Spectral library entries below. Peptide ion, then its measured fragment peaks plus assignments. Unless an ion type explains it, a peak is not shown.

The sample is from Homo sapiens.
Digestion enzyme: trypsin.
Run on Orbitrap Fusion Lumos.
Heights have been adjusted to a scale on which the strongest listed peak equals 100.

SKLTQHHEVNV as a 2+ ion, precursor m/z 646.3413
(110.071;19) "Imm-H"
(198.122;14) "b2-H2O"
(214.118;21) "y2-H2O"
(215.103;31) "y2-NH3"
(216.134;66) "b2"
(232.129;51) "y2"
(267.108;9) "internal-HE"
(275.124;10) "internal-HH"
(311.206;23) "b3-H2O"
(329.218;34) "b3"
(430.264;9) "b4"
(481.246;72) "b8^2+"
(521.772;10) "b9-H2O^2+"
(530.779;85) "b9^2+"
(538.772;12) "y9^2+"
(578.798;14) "b10-H2O^2+"
(579.289;25) "y5-H2O"
(587.802;100) "b10^2+"
(597.301;43) "y5"
(637.340;31) "parent-H2O^2+"
(637.833;58) "parent-NH3^2+"
(695.384;26) "b6"
(734.358;26) "y6"
(832.442;25) "b7"
(961.482;37) "b8"
(963.462;44) "y8"
(1059.525;10) "y9-NH3"
(1060.555;40) "b9"
(1076.546;45) "y9"
Certainty: near certain